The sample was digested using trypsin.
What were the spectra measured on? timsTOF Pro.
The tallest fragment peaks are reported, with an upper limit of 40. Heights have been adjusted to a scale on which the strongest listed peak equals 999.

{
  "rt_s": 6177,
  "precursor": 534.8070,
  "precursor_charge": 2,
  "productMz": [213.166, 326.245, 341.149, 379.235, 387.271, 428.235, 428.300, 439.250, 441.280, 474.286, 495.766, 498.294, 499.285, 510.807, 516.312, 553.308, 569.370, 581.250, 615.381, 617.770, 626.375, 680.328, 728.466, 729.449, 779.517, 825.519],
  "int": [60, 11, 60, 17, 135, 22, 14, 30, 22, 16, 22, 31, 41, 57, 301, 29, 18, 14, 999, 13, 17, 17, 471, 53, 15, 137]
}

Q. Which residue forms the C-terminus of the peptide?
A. K (lysine).

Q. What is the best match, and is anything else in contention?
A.
1. NEPLVLQQK [90%]

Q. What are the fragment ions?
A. 326.245 = internal LVL; 341.149 = b3; 499.285 = y4-NH3; 516.312 = y4; 553.308 = b5; 615.381 = y5; 728.466 = y6; 825.519 = y7

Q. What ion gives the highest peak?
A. The peak at m/z 615.381 is assigned to y5, which represents the last 5 residues (VLQQK), charge 1+.

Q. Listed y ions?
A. y4, y5, y6 and y7.

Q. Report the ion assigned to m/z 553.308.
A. m/z: 553.308 | Ion: b5 | Description: the first 5 residues (NEPLV), charge 1+

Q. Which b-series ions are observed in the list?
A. b3 and b5.